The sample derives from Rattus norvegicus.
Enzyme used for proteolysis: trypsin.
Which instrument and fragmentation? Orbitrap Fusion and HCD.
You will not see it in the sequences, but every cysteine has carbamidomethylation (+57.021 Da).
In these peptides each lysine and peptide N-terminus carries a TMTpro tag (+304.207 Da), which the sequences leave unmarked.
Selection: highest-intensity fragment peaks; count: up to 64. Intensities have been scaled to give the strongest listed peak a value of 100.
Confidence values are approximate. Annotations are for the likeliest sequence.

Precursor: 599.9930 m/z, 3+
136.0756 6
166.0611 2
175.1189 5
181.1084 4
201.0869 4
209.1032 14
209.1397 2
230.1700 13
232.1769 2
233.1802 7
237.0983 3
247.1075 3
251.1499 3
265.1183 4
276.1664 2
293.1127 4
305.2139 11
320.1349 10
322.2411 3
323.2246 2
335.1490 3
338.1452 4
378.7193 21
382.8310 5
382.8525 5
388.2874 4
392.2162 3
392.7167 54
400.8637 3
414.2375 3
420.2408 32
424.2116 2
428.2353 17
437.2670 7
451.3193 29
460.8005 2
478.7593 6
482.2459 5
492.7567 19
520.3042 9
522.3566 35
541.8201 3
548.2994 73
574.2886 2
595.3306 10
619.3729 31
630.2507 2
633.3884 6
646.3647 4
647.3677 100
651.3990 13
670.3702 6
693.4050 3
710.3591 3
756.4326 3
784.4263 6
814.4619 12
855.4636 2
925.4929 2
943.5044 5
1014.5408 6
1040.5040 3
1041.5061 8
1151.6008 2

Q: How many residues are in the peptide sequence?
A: Residue count: 10.

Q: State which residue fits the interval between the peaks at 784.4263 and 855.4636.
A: Measured gap 71.0373 versus residue mass 71.0371: a match to alanine (A).

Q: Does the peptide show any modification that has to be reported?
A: The answer is no.

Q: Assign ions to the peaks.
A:
mz,ion
451.3193,y1+
522.3566,y2+
651.3990,y3+
814.4619,y4+
943.5044,y5+
1014.5408,y6+
1151.6008,y7+
420.2408,b1+
548.2994,b2+
647.3677,b3+
784.4263,b4+
392.7167,b4++
855.4636,b5+
428.2353,b5++
492.7567,b6++
574.2886,b7++
633.3884,y3-H2O+
925.4929,y5-H2O+
520.3042,a2+
619.3729,a3+
756.4326,a4+
181.1084,HA-CO internal
201.0869,AE internal
209.1032,HA internal
265.1183,EY-CO internal
293.1127,EY internal
320.1349,HAE-H2O internal
338.1452,HAE internal
136.0756,imm(Y)
305.2139,intact tag

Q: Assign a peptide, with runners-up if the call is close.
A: {"DQVHAEYEAK": "confident"}